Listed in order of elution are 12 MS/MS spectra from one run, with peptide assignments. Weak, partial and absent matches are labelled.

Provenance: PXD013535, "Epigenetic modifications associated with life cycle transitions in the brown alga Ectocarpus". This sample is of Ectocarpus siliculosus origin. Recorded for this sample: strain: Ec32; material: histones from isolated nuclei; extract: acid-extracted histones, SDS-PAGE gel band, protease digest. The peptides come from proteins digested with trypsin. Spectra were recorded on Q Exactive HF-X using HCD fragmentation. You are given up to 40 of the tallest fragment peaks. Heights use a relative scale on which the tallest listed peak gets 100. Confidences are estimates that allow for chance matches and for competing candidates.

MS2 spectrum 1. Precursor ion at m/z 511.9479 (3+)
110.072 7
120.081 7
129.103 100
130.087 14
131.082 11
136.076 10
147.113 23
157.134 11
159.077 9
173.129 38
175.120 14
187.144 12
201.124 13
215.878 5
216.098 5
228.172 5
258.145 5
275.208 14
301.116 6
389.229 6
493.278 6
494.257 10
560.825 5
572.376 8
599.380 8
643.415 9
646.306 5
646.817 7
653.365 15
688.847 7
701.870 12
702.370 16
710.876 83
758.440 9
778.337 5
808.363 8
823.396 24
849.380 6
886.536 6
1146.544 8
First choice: LN(+0.98)GQSFKDAPTVKK - 90%
Elemental formula: C68H112N18O22
Backbone bonds with an ion: 9 of 13
From protein: Photosystem II CP47 reaction center protein (psbB, D1J718)
Organism: Ectocarpus siliculosus
Fragment ions: {"y1": 147.113, "y2": 275.208, "y5": 572.376, "y6": 643.415, "y7": 758.440, "y8": 886.536, "y10 2+": 560.825, "y12 2+": 653.365, "y13 2+": 710.876, "y1-H2O": 129.103, "y1-NH3": 130.087, "y13-H2O 2+": 701.870, "y13-NH3 2+": 702.370, "a2": 201.124, "a3": 258.145, "int. QS": 216.098, "int. VK": 228.172, "int. N(+0.98)GQ": 301.116, "imm F": 120.081}

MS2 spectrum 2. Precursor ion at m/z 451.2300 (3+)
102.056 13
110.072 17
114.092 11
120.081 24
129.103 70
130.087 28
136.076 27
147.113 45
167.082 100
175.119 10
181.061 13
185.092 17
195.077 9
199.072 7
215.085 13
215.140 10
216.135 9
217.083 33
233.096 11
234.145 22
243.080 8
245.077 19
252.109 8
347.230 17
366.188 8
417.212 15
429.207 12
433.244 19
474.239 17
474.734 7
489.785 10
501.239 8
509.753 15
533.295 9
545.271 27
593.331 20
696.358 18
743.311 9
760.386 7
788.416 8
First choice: DEELGSKPSYVK - 90%
Elemental formula: C59H94N14O22
Backbone bonds with an ion: 5 of 11
From protein: peptidylprolyl isomerase (Esi_0074_0004, D8LSI0)
Organism: Ectocarpus siliculosus
Specificity: one end was not made by the enzyme
Fragment ions: {"y1": 147.113, "y5": 593.331, "y8 2+": 433.244, "y9 2+": 489.785, "b2": 245.077, "y1-H2O": 129.103, "y1-NH3": 130.087, "a2": 217.083, "imm E": 102.056, "imm Y": 136.076}

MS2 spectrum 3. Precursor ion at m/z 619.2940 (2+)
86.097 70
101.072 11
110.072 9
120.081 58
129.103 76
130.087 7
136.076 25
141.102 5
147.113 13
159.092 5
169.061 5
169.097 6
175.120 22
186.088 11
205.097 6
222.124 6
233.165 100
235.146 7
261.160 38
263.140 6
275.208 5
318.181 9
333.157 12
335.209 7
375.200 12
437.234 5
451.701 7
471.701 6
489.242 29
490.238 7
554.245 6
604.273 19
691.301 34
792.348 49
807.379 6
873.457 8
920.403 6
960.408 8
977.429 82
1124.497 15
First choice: IFGQTSN(+0.98)NAER - 95%
Elemental formula: C51H80N16O20
Backbone bonds with an ion: 9 of 10
From protein: RxLR effector protein (Esi_0022_0100, D8LIG5)
Organism: Ectocarpus siliculosus
Fragment ions: {"y1": 175.120, "y3": 375.200, "y4": 489.242, "y5": 604.273, "y6": 691.301, "y7": 792.348, "y8": 920.403, "y9": 977.429, "y10": 1124.497, "b2": 261.160, "b3": 318.181, "y8-H2O 2+": 451.701, "y9-NH3": 960.408, "a2": 233.165, "int. GQ": 186.088, "int. FG": 205.097, "int. FGQ": 333.157, "imm L/I": 86.097, "imm Q": 101.072, "imm F": 120.081}

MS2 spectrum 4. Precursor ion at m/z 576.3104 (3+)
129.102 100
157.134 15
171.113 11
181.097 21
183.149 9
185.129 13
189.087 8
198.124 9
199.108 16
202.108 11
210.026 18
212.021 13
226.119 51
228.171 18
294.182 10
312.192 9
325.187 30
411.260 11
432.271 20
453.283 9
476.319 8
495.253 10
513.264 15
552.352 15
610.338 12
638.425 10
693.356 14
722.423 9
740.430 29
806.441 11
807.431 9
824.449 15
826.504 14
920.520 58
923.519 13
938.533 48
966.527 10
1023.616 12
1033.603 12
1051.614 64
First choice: IAQFAGIEHTPETIAK at M+1 - 55%
Fragment ions: {"y9 2+": 513.264, "b2": 185.129, "y1-H2O": 129.102, "a2": 157.134}

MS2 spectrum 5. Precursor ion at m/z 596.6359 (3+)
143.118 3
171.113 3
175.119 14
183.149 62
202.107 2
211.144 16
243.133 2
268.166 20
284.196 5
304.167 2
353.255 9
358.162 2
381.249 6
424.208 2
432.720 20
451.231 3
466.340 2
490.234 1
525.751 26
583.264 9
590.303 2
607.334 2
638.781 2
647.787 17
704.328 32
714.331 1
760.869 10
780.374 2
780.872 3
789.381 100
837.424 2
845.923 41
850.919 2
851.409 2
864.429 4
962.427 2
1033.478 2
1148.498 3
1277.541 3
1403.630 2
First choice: PLGLLEDADQERFER - 99%
Elemental formula: C77H122N22O27
Backbone bonds with an ion: 12 of 14
Specificity: one end was not made by the enzyme
Fragment ions: {"y1": 175.119, "y3": 451.231, "y4": 607.334, "y6": 864.429, "y6 2+": 432.720, "y7 2+": 490.234, "y8 2+": 525.751, "y9 2+": 583.264, "y10 2+": 647.787, "y11 2+": 704.328, "y12 2+": 760.869, "y13 2+": 789.381, "y14 2+": 845.923, "b2": 211.144, "b3": 268.166, "b4": 381.249, "y4-NH3": 590.303, "y6-NH3 2+": 424.208, "y7-NH3": 962.427, "y8-NH3": 1033.478, "y9-NH3": 1148.498, "y10-NH3": 1277.541, "y10-H2O 2+": 638.781, "y13-H2O 2+": 780.374, "y13-NH3 2+": 780.872, "a2": 183.149, "a4": 353.255, "int. LG-CO": 143.118, "int. LG": 171.113, "int. LE": 243.133, "int. LGL": 284.196, "int. LED": 358.162}

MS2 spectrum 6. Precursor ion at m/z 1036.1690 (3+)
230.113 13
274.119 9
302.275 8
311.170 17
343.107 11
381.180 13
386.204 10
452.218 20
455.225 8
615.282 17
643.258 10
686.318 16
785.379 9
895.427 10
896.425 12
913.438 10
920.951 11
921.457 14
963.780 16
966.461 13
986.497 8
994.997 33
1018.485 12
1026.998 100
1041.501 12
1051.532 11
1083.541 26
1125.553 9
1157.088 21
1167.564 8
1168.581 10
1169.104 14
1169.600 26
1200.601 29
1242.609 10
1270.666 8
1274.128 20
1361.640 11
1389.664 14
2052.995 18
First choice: VTQGC(+71.04)FSFLPDLSDDQIKQQVAYAM(+15.99)SK - 90%
Elemental formula: C136H212N34O45S2
Backbone bonds with an ion: 16 of 26
From protein: Multifunctional fusion protein (rbcS, D1J7D7)
Organism: Ectocarpus siliculosus
Fragment ions: {"y3": 381.180, "y4": 452.218, "y5": 615.282, "y6": 686.318, "y7": 785.379, "y8": 913.438, "y9": 1041.501, "y10": 1169.600, "y16 2+": 920.951, "y18": 2052.995, "y18 2+": 1026.998, "y19 2+": 1083.541, "y20 2+": 1157.088, "y21 2+": 1200.601, "y22 2+": 1274.128, "y24 2+": 1389.664, "b4": 386.204, "y8-H2O": 895.427, "y8-NH3": 896.425, "y18-CH4SO 2+": 994.997, "y18-NH3 2+": 1018.485, "b3-H2O": 311.170, "b12-H2O": 1361.640, "int. TQ": 230.113, "int. PDLSDD": 643.258, "y16 2+ 13C": 921.457}

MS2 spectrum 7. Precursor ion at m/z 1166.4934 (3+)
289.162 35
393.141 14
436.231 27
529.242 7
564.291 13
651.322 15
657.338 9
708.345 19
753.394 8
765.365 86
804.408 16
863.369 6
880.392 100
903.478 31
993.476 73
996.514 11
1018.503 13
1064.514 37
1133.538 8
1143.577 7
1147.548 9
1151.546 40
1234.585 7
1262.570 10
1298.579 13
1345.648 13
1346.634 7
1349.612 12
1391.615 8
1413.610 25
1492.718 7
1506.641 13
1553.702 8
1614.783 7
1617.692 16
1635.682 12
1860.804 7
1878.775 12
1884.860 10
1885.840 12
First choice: IDWNKFVDEDEDEGGEGFDM(+15.99)SALDGGSQFGGR at M+2 - 99%
Elemental formula: C148H211N39O58S
Backbone bonds with an ion: 23 of 31
From protein: CS domain-containing protein (Esi_0301_0005, D8LKN6)
Organism: Ectocarpus siliculosus
Fragment ions: {"y3": 289.162, "y4": 436.231, "y5": 564.291, "y6": 651.322, "y7": 708.345, "y8": 765.365, "y9": 880.392, "y10": 993.476, "y11": 1064.514, "y12": 1151.546, "y13": 1298.579, "y14": 1413.610, "y16": 1617.692, "b4": 529.242, "b5": 657.338, "b6": 804.408, "b7": 903.478, "b8": 1018.503, "b9": 1147.548, "b10": 1262.570, "b11": 1391.615, "b12": 1506.641, "b13": 1635.682, "b16": 1878.775, "y9-NH3": 863.369, "y12-H2O": 1133.538, "y13-CH4SO": 1234.585, "y14-CH4SO": 1349.612, "y16-CH4SO": 1553.702}

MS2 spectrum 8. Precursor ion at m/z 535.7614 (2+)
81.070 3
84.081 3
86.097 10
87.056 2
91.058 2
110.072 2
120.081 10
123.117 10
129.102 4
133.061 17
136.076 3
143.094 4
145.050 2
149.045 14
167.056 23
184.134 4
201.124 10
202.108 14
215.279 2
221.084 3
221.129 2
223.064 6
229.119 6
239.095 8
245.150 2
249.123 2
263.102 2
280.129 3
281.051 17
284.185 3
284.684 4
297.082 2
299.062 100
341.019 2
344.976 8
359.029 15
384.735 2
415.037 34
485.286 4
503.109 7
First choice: DLLGAGYTFN - 45%
Fragment ions: {"y1": 133.061, "y2": 280.129, "b2": 229.119, "y2-NH3": 263.102, "a2": 201.124, "imm L/I": 86.097, "imm N": 87.056, "imm F": 120.081, "imm Y": 136.076}

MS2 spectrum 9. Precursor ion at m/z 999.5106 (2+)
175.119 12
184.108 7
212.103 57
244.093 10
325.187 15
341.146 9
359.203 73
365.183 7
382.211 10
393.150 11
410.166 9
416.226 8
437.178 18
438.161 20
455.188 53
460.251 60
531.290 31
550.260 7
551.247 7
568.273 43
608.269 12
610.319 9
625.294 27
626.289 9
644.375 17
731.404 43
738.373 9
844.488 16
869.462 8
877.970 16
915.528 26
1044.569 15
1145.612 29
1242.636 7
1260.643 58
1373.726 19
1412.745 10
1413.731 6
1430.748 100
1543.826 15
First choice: (+27.99)-TNPNLGLDTEALSLATPSR - 70%; alternatively T(+27.99)NPNLGLDTEALSLATPSR - 5%
Same sequence; the site is what is uncertain.
Fragment ions under the best match: {"y1": 175.119, "y3": 359.203, "y4": 460.251, "y5": 531.290, "y6": 644.375, "y7": 731.404, "y8": 844.488, "y9": 915.528, "y10": 1044.569, "y11": 1145.612, "y12": 1260.643, "y13": 1373.726, "y14": 1430.748, "y15": 1543.826, "y17 2+": 877.970, "b2": 244.093, "b3": 341.146, "b4": 455.188, "b5": 568.273, "b6": 625.294, "b7": 738.373, "y12-H2O": 1242.636, "y14-H2O": 1412.745, "y14-NH3": 1413.731, "y17-NH3 2+": 869.462, "b4-H2O": 437.178, "b4-NH3": 438.161, "b5-H2O": 550.260, "b5-NH3": 551.247, "b6-NH3": 608.269, "int. NP-CO": 184.108, "int. NP": 212.103, "int. PNL": 325.187, "int. PNLG": 382.211, "int. PNLGLD": 610.319}

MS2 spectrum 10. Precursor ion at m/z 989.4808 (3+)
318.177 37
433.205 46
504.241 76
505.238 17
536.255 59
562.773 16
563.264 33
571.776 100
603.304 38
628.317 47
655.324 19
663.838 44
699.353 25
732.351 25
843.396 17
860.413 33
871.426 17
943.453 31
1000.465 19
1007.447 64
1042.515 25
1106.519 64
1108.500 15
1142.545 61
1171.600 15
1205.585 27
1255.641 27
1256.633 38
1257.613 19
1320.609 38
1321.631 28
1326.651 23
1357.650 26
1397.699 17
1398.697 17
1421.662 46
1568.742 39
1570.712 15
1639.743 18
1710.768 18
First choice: SNLDKNQAEAALAAFTDVVM(+15.99)QEVADGNK at M+1 - 99%
Elemental formula: C124H201N35O47S
Backbone bonds with an ion: 18 of 27
From protein: DNA-binding protein HU (Esi_0076_0101, D8LST5)
Organism: Ectocarpus siliculosus
Fragment ions: {"y3": 318.177, "y4": 433.205, "y5": 504.241, "y6": 603.304, "y7": 732.351, "y8": 860.413, "y9": 1007.447, "y10": 1106.519, "y11": 1205.585, "y12": 1320.609, "y13": 1421.662, "y14": 1568.742, "y15": 1639.743, "b8": 871.426, "b9": 1000.465, "b10 2+": 536.255, "b11": 1142.545, "b11 2+": 571.776, "b12": 1255.641, "b12 2+": 628.317, "b13": 1326.651, "b13 2+": 663.838, "b14": 1397.699, "b14 2+": 699.353, "y8-NH3": 843.396, "y9-CH4SO": 943.453, "y10-CH4SO": 1042.515, "y13-CH4SO": 1357.650, "b11-H2O 2+": 562.773, "b11-NH3 2+": 563.264, "b13-NH3 2+": 655.324, "b14 13C": 1398.697}

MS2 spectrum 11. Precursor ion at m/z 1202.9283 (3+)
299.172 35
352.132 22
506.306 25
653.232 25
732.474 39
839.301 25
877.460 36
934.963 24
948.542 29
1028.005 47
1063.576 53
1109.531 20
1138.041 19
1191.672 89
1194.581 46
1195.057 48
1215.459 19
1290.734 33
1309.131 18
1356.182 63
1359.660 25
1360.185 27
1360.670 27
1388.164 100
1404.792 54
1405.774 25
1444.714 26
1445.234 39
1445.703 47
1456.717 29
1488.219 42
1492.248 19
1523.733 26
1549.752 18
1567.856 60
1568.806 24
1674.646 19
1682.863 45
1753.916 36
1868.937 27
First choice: INAFDASIGTESCVM(+15.99)SFIVQRPITEPGFYLER - 60%
Fragment ions: {"y22 2+": 1309.131, "y23 2+": 1359.660, "y24 2+": 1388.164, "y25 2+": 1444.714, "y26 2+": 1488.219, "y27 2+": 1523.733, "b3": 299.172}

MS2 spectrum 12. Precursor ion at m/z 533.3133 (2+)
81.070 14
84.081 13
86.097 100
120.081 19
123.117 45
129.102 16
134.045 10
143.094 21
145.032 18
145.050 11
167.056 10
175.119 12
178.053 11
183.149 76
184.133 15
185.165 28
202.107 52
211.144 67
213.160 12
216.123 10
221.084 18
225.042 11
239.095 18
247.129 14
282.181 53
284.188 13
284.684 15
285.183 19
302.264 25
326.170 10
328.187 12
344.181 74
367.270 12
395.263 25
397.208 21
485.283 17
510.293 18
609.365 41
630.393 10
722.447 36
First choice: VLDPLAIPID - 99%
Elemental formula: C50H84N10O15
Backbone bonds with an ion: 6 of 9
From protein: ATP synthase subunit alpha, chloroplastic (atpA, D1J797)
Organism: Ectocarpus siliculosus
Specificity: one end was not made by the enzyme
Fragment ions: {"y1": 134.045, "y2": 247.129, "y3": 344.181, "b2": 213.160, "b3": 328.187, "b6": 609.365, "b7": 722.447, "y3-H2O": 326.170, "y5-H2O": 510.293, "a2": 185.165, "int. PLA": 282.181, "int. PLAI": 395.263, "int. DPLA": 397.208, "imm L/I": 86.097}